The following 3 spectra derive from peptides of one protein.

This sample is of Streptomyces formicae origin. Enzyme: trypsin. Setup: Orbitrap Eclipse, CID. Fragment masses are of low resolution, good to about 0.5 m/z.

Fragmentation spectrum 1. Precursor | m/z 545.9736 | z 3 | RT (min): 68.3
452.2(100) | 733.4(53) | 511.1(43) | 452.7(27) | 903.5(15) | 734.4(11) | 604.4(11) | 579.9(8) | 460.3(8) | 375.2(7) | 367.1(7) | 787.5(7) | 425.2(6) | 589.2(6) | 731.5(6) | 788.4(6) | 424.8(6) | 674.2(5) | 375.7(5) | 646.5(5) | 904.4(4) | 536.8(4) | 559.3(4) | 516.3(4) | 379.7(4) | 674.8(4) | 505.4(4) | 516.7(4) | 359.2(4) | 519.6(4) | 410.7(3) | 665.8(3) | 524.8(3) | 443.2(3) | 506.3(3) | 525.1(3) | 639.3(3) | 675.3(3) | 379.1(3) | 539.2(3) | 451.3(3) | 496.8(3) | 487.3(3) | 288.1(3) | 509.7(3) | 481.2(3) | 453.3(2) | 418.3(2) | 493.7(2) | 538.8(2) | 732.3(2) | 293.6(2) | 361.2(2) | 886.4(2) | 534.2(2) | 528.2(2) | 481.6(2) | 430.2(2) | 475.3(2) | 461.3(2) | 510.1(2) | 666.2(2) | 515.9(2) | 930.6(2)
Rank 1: (+304.21)-ISVEPC(+57.02)SVTAIR
Confidence: 99%
Matched peaks:
288.1	y2
359.2	y3
460.3	y4
559.3	y5
646.5	y6
903.5	y8
452.2	y8²⁺
516.7	y9²⁺
418.3	b1
505.4	b2
604.4	b3
733.4	b4
579.9	b8-H2O²⁺
461.3	y4 iso1
734.4	b4 iso1
904.4	y8 iso1

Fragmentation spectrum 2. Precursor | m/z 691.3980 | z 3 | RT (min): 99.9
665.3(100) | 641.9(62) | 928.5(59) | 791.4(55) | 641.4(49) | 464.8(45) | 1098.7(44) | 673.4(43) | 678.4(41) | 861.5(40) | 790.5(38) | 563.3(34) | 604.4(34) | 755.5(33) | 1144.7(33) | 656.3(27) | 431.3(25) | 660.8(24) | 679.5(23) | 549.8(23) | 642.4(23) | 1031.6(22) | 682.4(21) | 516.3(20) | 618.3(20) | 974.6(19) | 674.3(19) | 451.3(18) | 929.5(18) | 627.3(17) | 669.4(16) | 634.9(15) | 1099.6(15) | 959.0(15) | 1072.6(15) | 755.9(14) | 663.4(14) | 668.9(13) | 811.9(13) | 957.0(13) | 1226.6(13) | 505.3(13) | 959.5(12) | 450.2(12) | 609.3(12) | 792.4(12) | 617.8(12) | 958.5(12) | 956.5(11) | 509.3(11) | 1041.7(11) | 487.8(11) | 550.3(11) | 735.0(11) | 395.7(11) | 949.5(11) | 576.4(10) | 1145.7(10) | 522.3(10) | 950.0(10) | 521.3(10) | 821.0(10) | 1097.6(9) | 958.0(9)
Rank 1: (+304.21)-SLVADAIGLHLDLFQR
Confidence: 99%
Matched peaks:
450.2	y3
563.3	y4
678.4	y5
791.4	y6
928.5	y7
464.8	y7²⁺
1041.7	y8
521.3	y8²⁺
1098.7	y9
549.8	y9²⁺
735.0	y13²⁺
505.3	b2
604.4	b3
790.5	b5
861.5	b6
974.6	b7
1031.6	b8
516.3	b8²⁺
1144.7	b9
641.4	b10²⁺
755.5	b12²⁺
811.9	b13²⁺
949.5	b15²⁺
576.4	a3
679.5	y5 iso1
792.4	y6 iso1
929.5	y7 iso1
1099.6	y9 iso1
1145.7	b9 iso1

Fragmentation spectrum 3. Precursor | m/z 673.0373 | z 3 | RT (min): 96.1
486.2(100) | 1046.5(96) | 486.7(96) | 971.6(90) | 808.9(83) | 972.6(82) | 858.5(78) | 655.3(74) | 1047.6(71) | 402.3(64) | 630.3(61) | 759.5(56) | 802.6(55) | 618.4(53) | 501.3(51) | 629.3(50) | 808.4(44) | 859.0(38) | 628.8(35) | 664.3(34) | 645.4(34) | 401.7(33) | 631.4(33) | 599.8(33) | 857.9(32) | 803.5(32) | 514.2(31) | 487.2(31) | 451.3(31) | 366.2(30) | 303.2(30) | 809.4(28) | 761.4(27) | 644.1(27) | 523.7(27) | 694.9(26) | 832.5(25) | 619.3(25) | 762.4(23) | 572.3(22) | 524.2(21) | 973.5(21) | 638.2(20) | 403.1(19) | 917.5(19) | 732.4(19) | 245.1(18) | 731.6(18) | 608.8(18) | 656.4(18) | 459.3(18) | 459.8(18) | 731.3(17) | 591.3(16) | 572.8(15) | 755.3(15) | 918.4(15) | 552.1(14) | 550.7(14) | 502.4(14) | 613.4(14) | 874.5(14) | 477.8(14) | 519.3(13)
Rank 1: (+304.21)-LAELADEPLMEVVQR
Confidence: 99%
Matched peaks:
303.2	y2
402.3	y3
501.3	y4
630.3	y5
761.4	y6
874.5	y7
971.6	y8
486.2	y8²⁺
550.7	y9²⁺
608.8	y10²⁺
644.1	y11²⁺
618.4	b3
802.6	b5
917.5	b6
1046.5	b7
523.7	b7²⁺
572.3	b8²⁺
629.3	b9²⁺
808.9	b12²⁺
857.9	b13²⁺
613.4	y5-NH3
403.1	y3 iso1
502.4	y4 iso1
619.3	b3 iso1
631.4	y5 iso1
803.5	b5 iso1
1047.6	b7 iso1

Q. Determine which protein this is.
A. Phosphatase (KY5_1499c, A0A291Q4U6).

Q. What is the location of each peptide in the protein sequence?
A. LAELADEPLMEVVQR (95-109), SLVADAIGLHLDLFQR (161-176), ISVEPCSVTAIR (177-188).

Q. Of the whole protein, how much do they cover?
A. The coverage comes to 43 of 228 residues, or 19%.